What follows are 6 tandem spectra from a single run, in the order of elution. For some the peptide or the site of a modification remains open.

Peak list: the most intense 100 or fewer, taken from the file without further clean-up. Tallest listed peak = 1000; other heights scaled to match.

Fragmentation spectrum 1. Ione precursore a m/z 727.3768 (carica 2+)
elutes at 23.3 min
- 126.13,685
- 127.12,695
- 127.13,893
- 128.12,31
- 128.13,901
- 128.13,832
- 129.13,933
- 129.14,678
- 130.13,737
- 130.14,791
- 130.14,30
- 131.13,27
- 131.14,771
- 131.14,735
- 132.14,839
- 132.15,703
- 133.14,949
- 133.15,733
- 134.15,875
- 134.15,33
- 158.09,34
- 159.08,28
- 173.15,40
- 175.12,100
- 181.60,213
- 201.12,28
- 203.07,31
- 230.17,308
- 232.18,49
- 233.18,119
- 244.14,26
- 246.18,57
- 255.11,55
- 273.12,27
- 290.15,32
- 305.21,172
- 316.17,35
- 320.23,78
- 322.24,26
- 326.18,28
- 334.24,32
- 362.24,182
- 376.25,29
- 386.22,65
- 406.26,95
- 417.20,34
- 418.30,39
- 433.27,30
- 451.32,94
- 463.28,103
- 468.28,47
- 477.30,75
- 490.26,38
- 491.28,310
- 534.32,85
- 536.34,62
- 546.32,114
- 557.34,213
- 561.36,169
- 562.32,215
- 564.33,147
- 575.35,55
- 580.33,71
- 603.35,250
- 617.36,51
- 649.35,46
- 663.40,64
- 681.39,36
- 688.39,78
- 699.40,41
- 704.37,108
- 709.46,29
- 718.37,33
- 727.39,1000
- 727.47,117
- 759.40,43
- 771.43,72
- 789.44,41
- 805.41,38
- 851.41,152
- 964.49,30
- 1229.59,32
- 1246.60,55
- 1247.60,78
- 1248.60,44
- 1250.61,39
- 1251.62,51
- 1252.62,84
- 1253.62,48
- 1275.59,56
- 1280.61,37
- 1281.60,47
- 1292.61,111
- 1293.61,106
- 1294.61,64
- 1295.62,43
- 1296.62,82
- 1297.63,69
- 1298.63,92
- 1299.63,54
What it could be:
1. [TMTpro]-GGTESDLTVS[Formyl]R | 90%
Explained intensity: 70%; Taxon: Mus musculus; Residues the ladder does not order: G2-E4, T8-V9
Ions assigned:
| m/z | ion |
|---|---|
| 126.13 | reporter ion |
| 127.12 | reporter ion |
| 127.13 | reporter ion |
| 128.12 | reporter ion |
| 128.13 | reporter ion |
| 128.13 | reporter ion |
| 129.13 | reporter ion |
| 129.14 | reporter ion |
| 130.13 | reporter ion |
| 130.14 | reporter ion |
| 130.14 | reporter ion |
| 131.13 | reporter ion |
| 131.14 | reporter ion |
| 131.14 | reporter ion |
| 132.14 | reporter ion |
| 132.15 | reporter ion |
| 133.14 | reporter ion |
| 133.15 | reporter ion |
| 134.15 | reporter ion |
| 134.15 | reporter ion |
| 158.09 | y1-NH3 |
| 175.12 | y1 |
| 273.12 | y2-NH3 |
| 290.15 | y2 |
| 305.21 | intact tag |
| 334.24 | a1 |
| 362.24 | b1 |
| 490.26 | y4 |
| 603.35 | y5 |
| 649.35 | b4 |
| 718.37 | y6 |
| 805.41 | y7 |
| 851.41 | b6 |
| 964.49 | b7 |

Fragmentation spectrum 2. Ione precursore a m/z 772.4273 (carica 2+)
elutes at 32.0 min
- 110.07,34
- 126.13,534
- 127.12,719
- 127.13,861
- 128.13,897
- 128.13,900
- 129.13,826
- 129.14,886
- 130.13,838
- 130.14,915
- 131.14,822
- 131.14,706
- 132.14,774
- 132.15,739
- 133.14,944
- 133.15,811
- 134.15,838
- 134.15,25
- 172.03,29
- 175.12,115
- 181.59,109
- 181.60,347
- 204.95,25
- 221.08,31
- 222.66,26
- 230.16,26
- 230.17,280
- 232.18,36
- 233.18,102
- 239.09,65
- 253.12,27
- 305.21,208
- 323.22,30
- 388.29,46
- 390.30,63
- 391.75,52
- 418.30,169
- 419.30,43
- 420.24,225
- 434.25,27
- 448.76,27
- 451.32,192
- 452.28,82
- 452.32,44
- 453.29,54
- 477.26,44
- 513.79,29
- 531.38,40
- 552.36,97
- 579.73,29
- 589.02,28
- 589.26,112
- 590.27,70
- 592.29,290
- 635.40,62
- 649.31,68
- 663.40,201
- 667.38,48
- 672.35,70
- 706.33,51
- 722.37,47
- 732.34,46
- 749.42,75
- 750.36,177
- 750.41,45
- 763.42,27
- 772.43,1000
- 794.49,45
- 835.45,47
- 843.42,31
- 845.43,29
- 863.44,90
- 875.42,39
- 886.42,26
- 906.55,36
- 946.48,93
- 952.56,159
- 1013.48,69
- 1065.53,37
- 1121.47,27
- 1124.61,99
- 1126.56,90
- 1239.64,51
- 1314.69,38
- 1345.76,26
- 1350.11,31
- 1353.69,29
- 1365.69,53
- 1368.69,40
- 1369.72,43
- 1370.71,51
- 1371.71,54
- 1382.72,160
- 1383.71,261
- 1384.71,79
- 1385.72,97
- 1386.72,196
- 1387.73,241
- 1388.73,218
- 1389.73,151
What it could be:
1. [TMTpro]-DGDGTIT[Formyl]TK[TMTpro] | 75%
2. [TMTpro]-DGDGTITT[Formyl]K[TMTpro] | 15%
The site of the modification is ambiguous.
Ions assigned (best match):
| m/z | ion |
|---|---|
| 126.13 | reporter ion |
| 127.12 | reporter ion |
| 127.13 | reporter ion |
| 128.13 | reporter ion |
| 128.13 | reporter ion |
| 129.13 | reporter ion |
| 129.14 | reporter ion |
| 130.13 | reporter ion |
| 130.14 | reporter ion |
| 131.14 | reporter ion |
| 131.14 | reporter ion |
| 132.14 | reporter ion |
| 132.15 | reporter ion |
| 133.14 | reporter ion |
| 133.15 | reporter ion |
| 134.15 | reporter ion |
| 134.15 | reporter ion |
| 305.21 | intact tag |
| 420.24 | b1 |
| 451.32 | y1 |
| 452.32 | y1 isotope |
| 477.26 | b2 |
| 552.36 | y2 |
| 592.29 | b3 |
| 649.31 | b4 |
| 663.40 | y3-H2O |
| 722.37 | a5 |
| 732.34 | b5-H2O |
| 750.36 | b5 |
| 763.42 | prec-H2O²⁺ |
| 772.43 | prec²⁺ |
| 794.49 | y4 |
| 835.45 | a6 |
| 845.43 | b6-H2O |
| 863.44 | b6 |
| 952.56 | y6 |
| 1124.61 | y8 |

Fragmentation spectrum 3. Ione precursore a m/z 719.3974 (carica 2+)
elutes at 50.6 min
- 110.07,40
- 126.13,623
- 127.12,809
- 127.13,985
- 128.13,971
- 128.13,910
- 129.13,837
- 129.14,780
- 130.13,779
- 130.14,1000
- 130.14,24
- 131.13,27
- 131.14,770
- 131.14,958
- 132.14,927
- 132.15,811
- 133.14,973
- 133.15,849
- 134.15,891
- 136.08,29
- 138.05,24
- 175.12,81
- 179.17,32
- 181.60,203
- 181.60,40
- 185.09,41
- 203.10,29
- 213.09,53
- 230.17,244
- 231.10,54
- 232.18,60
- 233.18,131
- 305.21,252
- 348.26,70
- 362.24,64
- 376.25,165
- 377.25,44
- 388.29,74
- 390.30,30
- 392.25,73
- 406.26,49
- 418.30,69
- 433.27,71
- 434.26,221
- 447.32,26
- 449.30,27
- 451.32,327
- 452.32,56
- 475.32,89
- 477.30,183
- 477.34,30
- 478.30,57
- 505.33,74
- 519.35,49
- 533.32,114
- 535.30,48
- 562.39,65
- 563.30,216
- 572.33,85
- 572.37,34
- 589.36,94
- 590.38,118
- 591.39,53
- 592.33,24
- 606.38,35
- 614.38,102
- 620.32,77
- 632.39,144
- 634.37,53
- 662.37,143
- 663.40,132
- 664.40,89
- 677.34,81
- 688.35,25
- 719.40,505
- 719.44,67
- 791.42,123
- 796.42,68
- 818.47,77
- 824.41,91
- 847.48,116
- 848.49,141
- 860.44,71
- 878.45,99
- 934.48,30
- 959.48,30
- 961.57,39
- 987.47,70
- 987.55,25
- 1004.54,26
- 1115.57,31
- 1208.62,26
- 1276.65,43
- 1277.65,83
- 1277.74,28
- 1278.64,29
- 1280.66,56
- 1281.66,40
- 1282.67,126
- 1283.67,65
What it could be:
1. [TMTpro]-T[Formyl]GEGFYK[TMTpro] | 85%
Explained intensity: 77%; Taxon: Mus musculus; Residues the ladder does not order: G2-E3
Ions assigned:
| m/z | ion |
|---|---|
| 126.13 | reporter ion |
| 127.12 | reporter ion |
| 127.13 | reporter ion |
| 128.13 | reporter ion |
| 128.13 | reporter ion |
| 129.13 | reporter ion |
| 129.14 | reporter ion |
| 130.13 | reporter ion |
| 130.14 | reporter ion |
| 130.14 | reporter ion |
| 131.13 | reporter ion |
| 131.14 | reporter ion |
| 131.14 | reporter ion |
| 132.14 | reporter ion |
| 132.15 | reporter ion |
| 133.14 | reporter ion |
| 133.15 | reporter ion |
| 134.15 | reporter ion |
| 136.08 | immonium Y |
| 305.21 | intact tag |
| 406.26 | a1 |
| 434.26 | b1 |
| 451.32 | y1 |
| 452.32 | y1 isotope |
| 592.33 | a3 |
| 614.38 | y2 |
| 620.32 | b3 |
| 677.34 | b4 |
| 719.40 | prec²⁺ |
| 796.42 | a5 |
| 818.47 | y4 |
| 824.41 | b5 |
| 959.48 | a6 |
| 987.47 | b6 |
| 1004.54 | y6 |

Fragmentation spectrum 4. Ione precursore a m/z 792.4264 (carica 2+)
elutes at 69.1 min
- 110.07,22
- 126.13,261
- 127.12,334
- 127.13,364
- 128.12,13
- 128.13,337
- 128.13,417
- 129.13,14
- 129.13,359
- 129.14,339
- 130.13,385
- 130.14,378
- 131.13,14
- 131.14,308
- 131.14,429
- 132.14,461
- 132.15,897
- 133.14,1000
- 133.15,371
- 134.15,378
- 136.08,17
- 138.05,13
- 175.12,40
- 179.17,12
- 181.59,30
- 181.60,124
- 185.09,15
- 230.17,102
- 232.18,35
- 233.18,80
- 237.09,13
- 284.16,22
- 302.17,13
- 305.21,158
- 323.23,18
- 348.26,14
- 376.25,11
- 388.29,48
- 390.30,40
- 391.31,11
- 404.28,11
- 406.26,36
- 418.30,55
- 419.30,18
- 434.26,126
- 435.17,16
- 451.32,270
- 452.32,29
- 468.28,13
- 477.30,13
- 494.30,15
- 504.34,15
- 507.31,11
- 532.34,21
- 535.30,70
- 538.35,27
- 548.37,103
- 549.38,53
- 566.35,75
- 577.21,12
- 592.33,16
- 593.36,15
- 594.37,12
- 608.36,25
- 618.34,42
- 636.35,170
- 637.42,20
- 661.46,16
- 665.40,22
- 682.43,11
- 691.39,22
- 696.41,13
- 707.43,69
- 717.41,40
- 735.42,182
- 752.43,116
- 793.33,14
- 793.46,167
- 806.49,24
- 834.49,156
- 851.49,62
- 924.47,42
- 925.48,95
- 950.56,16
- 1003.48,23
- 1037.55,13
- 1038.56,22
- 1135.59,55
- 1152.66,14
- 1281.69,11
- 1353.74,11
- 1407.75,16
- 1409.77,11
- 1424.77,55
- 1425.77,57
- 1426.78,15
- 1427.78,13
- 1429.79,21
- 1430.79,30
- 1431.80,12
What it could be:
1. [TMTpro]-EEIDGVARAYR isolated at M+1 | 40%
Ions assigned:
| m/z | ion |
|---|---|
| 126.13 | reporter ion |
| 127.12 | reporter ion |
| 127.13 | reporter ion |
| 128.12 | reporter ion |
| 128.13 | reporter ion |
| 128.13 | reporter ion |
| 129.13 | reporter ion |
| 129.13 | reporter ion |
| 129.14 | reporter ion |
| 130.13 | reporter ion |
| 130.14 | reporter ion |
| 131.13 | reporter ion |
| 131.14 | reporter ion |
| 131.14 | reporter ion |
| 132.14 | reporter ion |
| 132.15 | reporter ion |
| 133.14 | reporter ion |
| 133.15 | reporter ion |
| 134.15 | reporter ion |
| 136.08 | immonium Y |
| 175.12 | y1 |
| 305.21 | intact tag |
| 406.26 | a1 |
| 434.26 | b1 |
| 535.30 | a2 |
| 636.35 | y5 |
| 735.42 | y6 |

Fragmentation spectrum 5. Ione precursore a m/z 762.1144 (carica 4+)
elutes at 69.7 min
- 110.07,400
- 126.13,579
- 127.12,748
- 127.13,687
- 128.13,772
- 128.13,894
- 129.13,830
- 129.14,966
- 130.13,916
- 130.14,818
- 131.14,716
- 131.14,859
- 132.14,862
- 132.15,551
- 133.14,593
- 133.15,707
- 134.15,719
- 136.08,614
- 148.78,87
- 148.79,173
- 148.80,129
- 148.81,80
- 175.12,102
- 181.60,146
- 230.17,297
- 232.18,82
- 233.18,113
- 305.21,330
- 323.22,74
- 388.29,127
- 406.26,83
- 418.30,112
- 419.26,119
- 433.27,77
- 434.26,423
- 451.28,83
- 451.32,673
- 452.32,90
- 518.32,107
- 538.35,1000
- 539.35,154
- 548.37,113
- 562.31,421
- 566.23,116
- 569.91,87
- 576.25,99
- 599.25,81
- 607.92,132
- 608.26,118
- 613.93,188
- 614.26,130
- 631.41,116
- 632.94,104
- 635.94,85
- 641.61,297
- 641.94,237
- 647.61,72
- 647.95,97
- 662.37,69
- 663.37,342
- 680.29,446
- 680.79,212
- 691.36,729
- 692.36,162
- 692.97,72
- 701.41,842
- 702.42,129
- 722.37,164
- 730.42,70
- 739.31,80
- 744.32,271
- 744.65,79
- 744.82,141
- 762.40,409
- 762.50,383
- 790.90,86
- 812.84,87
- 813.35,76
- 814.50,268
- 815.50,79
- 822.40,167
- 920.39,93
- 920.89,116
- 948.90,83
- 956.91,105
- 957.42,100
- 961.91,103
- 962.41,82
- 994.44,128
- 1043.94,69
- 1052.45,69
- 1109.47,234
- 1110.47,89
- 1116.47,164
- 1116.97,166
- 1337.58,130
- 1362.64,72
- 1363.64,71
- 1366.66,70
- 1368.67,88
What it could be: unknown

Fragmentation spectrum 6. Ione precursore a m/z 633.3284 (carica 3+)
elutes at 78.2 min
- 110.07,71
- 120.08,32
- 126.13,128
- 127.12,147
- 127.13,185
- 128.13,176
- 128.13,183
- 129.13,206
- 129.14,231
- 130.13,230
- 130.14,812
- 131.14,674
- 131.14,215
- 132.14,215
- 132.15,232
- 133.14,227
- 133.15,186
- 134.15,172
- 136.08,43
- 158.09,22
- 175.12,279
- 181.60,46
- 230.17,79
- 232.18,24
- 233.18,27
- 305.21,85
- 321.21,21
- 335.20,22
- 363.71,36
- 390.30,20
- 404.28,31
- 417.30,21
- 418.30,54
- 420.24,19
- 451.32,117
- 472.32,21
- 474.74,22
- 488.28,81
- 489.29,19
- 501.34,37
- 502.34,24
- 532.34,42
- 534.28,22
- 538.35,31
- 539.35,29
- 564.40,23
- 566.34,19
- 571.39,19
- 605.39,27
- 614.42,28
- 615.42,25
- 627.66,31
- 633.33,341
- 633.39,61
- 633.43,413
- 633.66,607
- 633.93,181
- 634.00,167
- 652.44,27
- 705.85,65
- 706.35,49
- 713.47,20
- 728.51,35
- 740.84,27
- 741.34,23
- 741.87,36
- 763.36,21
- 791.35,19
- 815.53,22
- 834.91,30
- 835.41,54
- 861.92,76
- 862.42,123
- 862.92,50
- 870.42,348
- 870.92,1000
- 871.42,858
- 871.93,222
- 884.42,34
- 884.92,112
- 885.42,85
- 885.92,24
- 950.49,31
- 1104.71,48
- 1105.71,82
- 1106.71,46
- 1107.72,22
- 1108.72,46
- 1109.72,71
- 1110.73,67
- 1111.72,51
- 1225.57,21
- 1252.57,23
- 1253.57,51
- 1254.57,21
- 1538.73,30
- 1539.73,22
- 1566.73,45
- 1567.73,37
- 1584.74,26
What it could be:
1. [TMTpro]-IGGHGAEYVAEALER with a sodium ion in place of a proton (+21.982 Da); the site is not settled | 90%
Taxon: Mus musculus
Ions assigned:
| m/z | ion |
|---|---|
| 110.07 | immonium H |
| 126.13 | reporter ion |
| 127.12 | reporter ion |
| 127.13 | reporter ion |
| 128.13 | reporter ion |
| 128.13 | reporter ion |
| 129.13 | reporter ion |
| 129.14 | reporter ion |
| 130.13 | reporter ion |
| 130.14 | reporter ion |
| 131.14 | reporter ion |
| 131.14 | reporter ion |
| 132.14 | reporter ion |
| 132.15 | reporter ion |
| 133.14 | reporter ion |
| 133.15 | reporter ion |
| 134.15 | reporter ion |
| 136.08 | immonium Y |
| 158.09 | y1-NH3 |
| 175.12 | y1 |
| 305.21 | intact tag |
| 335.20 | b4²⁺ |
| 363.71 | b5²⁺ |
| 390.30 | a1 |
| 418.30 | b1 |
| 474.74 | b7²⁺ |
| 488.28 | y4 |
| 489.29 | y4 isotope |
| 532.34 | b3 |
| 627.66 | prec-NH3³⁺ |
| 633.33 | prec³⁺ |
| 633.66 | prec³⁺ isotope |
| 634.00 | prec³⁺ 2nd isotope |
| 705.85 | b11²⁺ |
| 706.35 | b11²⁺ isotope |
| 740.84 | y14²⁺ |
| 741.34 | y14²⁺ isotope |
| 950.49 | y8 |

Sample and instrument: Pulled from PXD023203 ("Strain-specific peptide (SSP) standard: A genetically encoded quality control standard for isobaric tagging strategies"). The sample was prepared from Mus musculus. Conditions of this sample: material: liver; mixed channels: liver from 8 mouse strains (129S1/SvImJ, A/J, C57BL/6J, CAST/EiJ, NOD/ShiLtJ, NZO/HlLtJ, PWK/PhJ, WSB/EiJ). Proteins were proteolysed with trypsin. The instrument in this experiment was Orbitrap Eclipse; ions were fragmented by HCD.